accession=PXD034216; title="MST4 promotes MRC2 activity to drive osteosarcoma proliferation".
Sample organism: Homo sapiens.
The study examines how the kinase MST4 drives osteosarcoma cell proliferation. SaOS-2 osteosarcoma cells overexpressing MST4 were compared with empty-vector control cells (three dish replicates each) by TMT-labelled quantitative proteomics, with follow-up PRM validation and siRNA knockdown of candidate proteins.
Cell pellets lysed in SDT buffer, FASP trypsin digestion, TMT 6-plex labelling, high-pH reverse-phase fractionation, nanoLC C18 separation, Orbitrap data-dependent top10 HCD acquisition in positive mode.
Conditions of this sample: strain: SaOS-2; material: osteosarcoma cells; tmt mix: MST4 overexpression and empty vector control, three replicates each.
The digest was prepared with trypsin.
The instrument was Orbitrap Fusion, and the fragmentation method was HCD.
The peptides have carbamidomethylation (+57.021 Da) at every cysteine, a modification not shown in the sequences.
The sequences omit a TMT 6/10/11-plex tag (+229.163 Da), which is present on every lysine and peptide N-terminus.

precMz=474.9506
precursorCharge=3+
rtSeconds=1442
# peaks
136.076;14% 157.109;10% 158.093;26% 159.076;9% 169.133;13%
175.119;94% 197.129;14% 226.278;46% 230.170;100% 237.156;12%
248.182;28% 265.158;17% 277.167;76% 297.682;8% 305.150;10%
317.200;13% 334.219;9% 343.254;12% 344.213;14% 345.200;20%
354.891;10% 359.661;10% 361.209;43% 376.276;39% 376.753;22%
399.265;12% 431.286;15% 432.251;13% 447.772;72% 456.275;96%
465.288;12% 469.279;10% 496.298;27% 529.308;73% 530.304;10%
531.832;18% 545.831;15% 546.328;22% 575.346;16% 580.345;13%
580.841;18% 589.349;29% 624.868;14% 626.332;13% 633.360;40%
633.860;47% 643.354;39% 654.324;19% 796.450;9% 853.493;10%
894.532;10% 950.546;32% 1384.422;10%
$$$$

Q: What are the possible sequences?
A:
#1 SRPPLNPVSAR: secure, 99%

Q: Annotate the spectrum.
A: 157.109 (y1-H2O); 158.093 (y1-NH3); 159.076 (SA internal); 169.133 (PV-CO internal); 175.119 (y1); 197.129 (PV internal); 230.170 (cleaved tag); 237.156 (b2++); 265.158 (y5++); 277.167 (b3-NH3++); 317.200 (b1); 432.251 (y4); 447.772 (b6++); 456.275 (b2-NH3); 469.279 (parent-NH3+++); 496.298 (b7++); 529.308 (y5); 545.831 (b8++); 580.345 (b9-H2O++); 580.841 (b9-NH3++); 589.349 (b9++); 624.868 (b10++); 626.332 (y6-NH3); 643.354 (y6); 853.493 (y8); 894.532 (b6); 950.546 (y9)